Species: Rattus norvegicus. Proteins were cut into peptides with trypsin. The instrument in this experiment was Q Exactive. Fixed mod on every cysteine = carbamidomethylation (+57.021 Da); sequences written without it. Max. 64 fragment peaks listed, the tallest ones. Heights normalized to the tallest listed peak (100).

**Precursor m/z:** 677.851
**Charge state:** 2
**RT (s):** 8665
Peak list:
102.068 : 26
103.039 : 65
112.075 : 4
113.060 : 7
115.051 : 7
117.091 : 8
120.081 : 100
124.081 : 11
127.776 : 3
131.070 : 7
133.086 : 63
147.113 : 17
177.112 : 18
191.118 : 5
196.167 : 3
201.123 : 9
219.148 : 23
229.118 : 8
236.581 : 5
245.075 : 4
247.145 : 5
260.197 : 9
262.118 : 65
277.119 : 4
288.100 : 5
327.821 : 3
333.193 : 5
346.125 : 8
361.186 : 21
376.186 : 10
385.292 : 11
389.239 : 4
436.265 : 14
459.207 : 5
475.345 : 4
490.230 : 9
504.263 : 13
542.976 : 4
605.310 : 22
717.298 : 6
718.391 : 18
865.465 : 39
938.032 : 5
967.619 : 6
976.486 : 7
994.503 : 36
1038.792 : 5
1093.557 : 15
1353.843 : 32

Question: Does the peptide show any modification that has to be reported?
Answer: Yes, carbamylation on the N-terminus.

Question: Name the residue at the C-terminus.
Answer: K, lysine.

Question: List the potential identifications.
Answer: [+43.0058]-AFVEFLTDEIK
P(correct): 0.85
Also possible: something else (0.15)

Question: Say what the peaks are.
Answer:
* 115.05 = b1
* 120.08 = imm F
* 147.11 = y1
* 201.12 = int VE-CO
* 219.15 = int FV-CO
* 229.12 = int VE
* 245.08 = int DE
* 247.15 = int FV
* 260.20 = y2
* 262.12 = b2
* 277.12 = int EF
* 333.19 = a3
* 346.13 = int TDE
* 361.19 = b3
* 376.19 = int FVE
* 389.24 = y3
* 459.21 = int LTDE
* 490.23 = b4
* 504.26 = y4
* 605.31 = y5
* 718.39 = y6
* 865.47 = y7
* 976.49 = y8-H2O
* 994.50 = y8
* 1093.56 = y9

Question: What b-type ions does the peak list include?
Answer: b1, b2, b3 and b4.

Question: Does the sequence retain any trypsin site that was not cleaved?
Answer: No, none.

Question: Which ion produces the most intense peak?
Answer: Peak at m/z 120.081, assigned imm F: the immonium ion of phenylalanine.

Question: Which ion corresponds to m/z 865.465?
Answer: Ion: y7. m/z: 865.465. Corresponds to the last 7 residues (FLTDEIK), charge 1+.